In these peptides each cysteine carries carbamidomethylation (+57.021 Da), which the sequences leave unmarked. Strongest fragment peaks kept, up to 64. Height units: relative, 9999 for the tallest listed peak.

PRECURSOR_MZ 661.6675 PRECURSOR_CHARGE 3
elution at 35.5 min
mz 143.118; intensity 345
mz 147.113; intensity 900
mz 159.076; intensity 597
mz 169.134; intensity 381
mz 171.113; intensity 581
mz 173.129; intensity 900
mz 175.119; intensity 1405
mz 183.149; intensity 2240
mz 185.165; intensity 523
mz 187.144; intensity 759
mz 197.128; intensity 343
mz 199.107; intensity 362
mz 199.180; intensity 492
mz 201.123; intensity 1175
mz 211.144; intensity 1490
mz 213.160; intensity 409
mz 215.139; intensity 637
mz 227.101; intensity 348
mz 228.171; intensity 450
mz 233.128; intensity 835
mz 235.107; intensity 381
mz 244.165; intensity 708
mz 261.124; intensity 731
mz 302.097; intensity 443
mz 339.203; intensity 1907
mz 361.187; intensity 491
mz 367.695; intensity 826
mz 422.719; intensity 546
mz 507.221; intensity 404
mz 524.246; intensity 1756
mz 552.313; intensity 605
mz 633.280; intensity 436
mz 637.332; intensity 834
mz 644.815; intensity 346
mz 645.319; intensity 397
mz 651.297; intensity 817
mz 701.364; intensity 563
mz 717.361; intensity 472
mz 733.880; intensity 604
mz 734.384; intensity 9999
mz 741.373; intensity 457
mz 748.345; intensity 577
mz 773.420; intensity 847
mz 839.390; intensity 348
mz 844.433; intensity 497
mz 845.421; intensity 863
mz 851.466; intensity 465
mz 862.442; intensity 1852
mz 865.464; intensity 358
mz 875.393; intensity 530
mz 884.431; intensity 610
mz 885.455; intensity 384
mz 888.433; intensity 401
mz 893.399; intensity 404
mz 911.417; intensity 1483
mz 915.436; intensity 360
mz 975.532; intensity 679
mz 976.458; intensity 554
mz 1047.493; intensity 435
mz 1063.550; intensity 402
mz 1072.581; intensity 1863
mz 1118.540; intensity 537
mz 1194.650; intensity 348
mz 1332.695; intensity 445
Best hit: VTTGYEPYPLQPIYGER
Assignment confidence: 0.99
Next best: none
Modified residues: none
Precursor mass error: +1.1 ppm
Explained intensity: 68%
Backbone bonds with an ion: 11 of 16
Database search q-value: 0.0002
Observed mass: 1981.981 Da
Order not shown by the fragments: V1-T2, T3-E6, G15-E16
Peak identities:
ion	m/z
y1+	175.119
y3+	361.187
y4+	524.246
y5+	637.332
y6+	734.384
y6++	367.695
y7+	862.442
y8+	975.532
y9+	1072.581
y11+	1332.695
b2+	201.123
b6+	651.297
b7+	748.345
b8+	911.417
y4-NH3+	507.221
y6-NH3+	717.361
y7-H2O+	844.433
y7-NH3+	845.421
y7-H2O++	422.719
b8-H2O+	893.399
a2+	173.129
internal TG	159.076
internal PL-CO	183.149
internal EP-CO	199.107
internal PL	211.144
internal EP	227.101
internal PY-CO	233.128
internal PY	261.124
internal PLQ	339.203

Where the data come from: The analysed material came from Pocillopora acuta. Sample details: material: whole larvae (pool of 10); time: stage 4 settler. The protease here was trypsin. Fragment spectra were generated by HCD and measured on Q Exactive HF.